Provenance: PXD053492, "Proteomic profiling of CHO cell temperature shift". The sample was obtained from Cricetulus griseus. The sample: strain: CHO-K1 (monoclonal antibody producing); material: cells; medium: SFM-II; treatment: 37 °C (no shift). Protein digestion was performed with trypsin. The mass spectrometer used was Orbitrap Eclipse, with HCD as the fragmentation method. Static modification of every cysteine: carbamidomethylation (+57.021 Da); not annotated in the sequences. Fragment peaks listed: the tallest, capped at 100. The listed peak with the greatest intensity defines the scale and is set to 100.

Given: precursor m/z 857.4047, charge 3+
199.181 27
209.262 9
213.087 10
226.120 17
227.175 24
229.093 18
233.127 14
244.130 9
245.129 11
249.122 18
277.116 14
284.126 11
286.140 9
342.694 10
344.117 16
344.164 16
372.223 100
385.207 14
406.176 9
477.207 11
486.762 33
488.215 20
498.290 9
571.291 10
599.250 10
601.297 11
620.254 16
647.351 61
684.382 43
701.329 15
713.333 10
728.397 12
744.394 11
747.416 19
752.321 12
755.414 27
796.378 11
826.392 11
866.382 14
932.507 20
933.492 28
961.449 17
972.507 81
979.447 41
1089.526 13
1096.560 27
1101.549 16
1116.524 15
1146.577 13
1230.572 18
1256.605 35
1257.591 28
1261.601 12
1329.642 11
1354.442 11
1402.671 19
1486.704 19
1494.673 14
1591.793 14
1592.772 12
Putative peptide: EFFAEQNLPYTEEPFNEIPGAK
Match confidence: 90%
Close rivals: nothing close
Modifications: none
Elemental formula: C119H168N26O38
Calculated monoisotopic mass: 2569.2013 Da
Error: -3.5 ppm
Backbone bonds with an ion: 8 of 21
Precursor neutral mass: 2569.192 Da
Order taken from the database: E1-F2, F3-Q6, P9-E12, P14-F15, N16-I18, P19-K22
Peak identities:
- y4, 372.223
- y9, 972.507
- b8, 979.447
- y9^2, 486.762
- internal EPFN, 488.215
- a2, 249.122
- internal PGA, 226.120
- b8-18, 961.449
- internal PYTEE, 620.254
- y10, 1101.549
- b7, 866.382
- b2, 277.116
- b6, 752.321
- y7, 728.397
- internal PFNEI, 601.297
- b4-18, 477.207
- y14^2, 796.378
- b3-18, 406.176